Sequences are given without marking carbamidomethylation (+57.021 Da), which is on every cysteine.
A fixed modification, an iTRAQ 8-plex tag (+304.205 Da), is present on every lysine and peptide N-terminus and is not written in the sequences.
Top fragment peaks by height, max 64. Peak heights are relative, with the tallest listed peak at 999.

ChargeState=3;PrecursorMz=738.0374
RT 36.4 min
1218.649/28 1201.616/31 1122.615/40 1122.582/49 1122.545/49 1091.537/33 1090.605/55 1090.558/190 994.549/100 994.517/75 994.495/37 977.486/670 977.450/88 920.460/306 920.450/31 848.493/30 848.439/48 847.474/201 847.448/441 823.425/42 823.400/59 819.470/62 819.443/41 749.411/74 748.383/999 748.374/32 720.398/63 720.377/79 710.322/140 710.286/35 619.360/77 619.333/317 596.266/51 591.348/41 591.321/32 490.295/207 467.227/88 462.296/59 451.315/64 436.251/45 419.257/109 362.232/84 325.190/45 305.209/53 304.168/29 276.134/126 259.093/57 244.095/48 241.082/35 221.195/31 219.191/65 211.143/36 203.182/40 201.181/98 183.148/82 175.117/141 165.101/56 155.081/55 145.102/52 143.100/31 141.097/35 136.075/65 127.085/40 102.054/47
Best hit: GGAEEVFQLGPLNEYER
Conf.: 99%
Share of listed intensity explained: 51%
Bond coverage: 15 of 16
Matched peaks:
1218.649/28[b9-NH3] 1201.616/31[none] 1122.615/40[none] 1122.582/49[b8] 1122.545/49[none] 1091.537/33[none] 1090.605/55[none] 1090.558/190[y9] 994.549/100[none] 994.517/75[b7] 994.495/37[none] 977.486/670[y8] 977.450/88[none] 920.460/306[none] 920.450/31[y7] 848.493/30[none] 848.439/48[none] 847.474/201[none] 847.448/441[b6] 823.425/42[none] 823.400/59[y6] 819.470/62[none] 819.443/41[none] 749.411/74[none] 748.383/999[none] 748.374/32[b5] 720.398/63[none] 720.377/79[none] 710.322/140[y5] 710.286/35[none] 619.360/77[none] 619.333/317[b4] 596.266/51[y4] 591.348/41[none] 591.321/32[none] 490.295/207[b3] 467.227/88[y3] 462.296/59[a3] 451.315/64[none] 436.251/45[none] 419.257/109[b2] 362.232/84[b1] 325.190/45[int(PLN)] 305.209/53[none] 304.168/29[none] 276.134/126[int(FQ)] 259.093/57[int(EE)] 244.095/48[int(NE)] 241.082/35[int(EE-H2O)] 221.195/31[none] 219.191/65[none] 211.143/36[int(PL)] 203.182/40[none] 201.181/98[none] 183.148/82[int(PL-CO)] 175.117/141[y1] 165.101/56[none] 155.081/55[int(GP)] 145.102/52[none] 143.100/31[none] 141.097/35[none] 136.075/65[immonium Y] 127.085/40[int(GP-CO)] 102.054/47[none]

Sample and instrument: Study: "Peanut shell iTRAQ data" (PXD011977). Species of origin: Arachis hypogaea. Sample details: run type: fraction series; material: shell; extract: high-pH reversed-phase peptide fraction; itraq channels: mixed treatment conditions. The proteins had been digested by trypsin. The instrument in this experiment was TripleTOF 5600.